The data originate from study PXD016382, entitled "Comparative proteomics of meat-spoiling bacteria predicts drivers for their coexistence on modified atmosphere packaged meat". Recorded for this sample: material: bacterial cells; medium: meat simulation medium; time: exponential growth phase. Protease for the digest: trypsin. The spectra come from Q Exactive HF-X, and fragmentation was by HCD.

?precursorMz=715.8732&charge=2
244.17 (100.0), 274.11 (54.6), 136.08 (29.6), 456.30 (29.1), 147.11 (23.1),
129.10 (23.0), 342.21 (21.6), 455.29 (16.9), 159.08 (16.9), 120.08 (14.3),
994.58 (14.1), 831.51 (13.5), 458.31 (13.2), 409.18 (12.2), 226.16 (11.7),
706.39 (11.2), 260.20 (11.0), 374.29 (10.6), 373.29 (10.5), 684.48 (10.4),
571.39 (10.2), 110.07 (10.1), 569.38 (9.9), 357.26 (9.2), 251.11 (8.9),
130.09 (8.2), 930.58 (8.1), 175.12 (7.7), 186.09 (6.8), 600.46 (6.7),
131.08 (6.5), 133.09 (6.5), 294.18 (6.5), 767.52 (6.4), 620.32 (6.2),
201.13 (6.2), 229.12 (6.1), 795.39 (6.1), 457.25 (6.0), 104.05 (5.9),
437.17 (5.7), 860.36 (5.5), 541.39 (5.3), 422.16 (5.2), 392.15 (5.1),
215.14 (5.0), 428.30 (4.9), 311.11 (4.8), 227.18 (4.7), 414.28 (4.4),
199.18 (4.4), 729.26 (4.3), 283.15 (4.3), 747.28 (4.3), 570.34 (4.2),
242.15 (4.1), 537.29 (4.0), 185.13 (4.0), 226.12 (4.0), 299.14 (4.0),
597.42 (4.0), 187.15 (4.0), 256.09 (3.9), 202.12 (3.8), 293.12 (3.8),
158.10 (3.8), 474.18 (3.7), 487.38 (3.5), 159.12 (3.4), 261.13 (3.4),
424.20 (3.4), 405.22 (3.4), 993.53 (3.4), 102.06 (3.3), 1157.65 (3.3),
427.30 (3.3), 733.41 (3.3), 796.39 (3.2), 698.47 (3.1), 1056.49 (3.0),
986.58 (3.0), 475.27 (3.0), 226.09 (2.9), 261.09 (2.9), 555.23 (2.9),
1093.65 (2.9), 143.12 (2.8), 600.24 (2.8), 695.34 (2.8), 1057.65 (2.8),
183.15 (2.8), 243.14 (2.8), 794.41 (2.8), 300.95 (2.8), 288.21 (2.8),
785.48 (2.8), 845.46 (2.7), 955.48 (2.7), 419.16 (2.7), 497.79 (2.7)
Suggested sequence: TGDYYM(ox)IITIPK
How sure: 0.99
Modifications: oxidation on M6
Formula: C66H103N13O20S
Share of listed intensity explained: 56%
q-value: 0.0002
Order taken from the database: T1-G2
Fragment assignments: 147.11 y1; 244.17 y2; 357.26 y3; 458.31 y4; 571.39 y5; 684.48 y6; 831.51 y7; 994.58 y8; 497.79 y8(2+); 1157.65 y9; 159.08 b2; 274.11 b3; 437.17 b4; 600.24 b5; 747.28 b6; 860.36 b7; 129.10 y1-18; 130.09 y1-17; 226.16 y2-18; 767.52 y7-64; 930.58 y8-64; 1093.65 y9-64; 256.09 b3-18; 729.26 b6-18; 1056.49 b9-18; 131.08 a2; 409.18 a4; 187.15 int IT-28; 199.18 int II-28; 215.14 int IT; 227.18 int II; 261.13 int M(ox)I; 311.11 int YM(ox); 424.20 int YM(ox)I; 474.18 int YYM(ox); 475.27 int M(ox)IIT; 537.29 int YM(ox)II; 104.05 M immonium; 136.08 Y immonium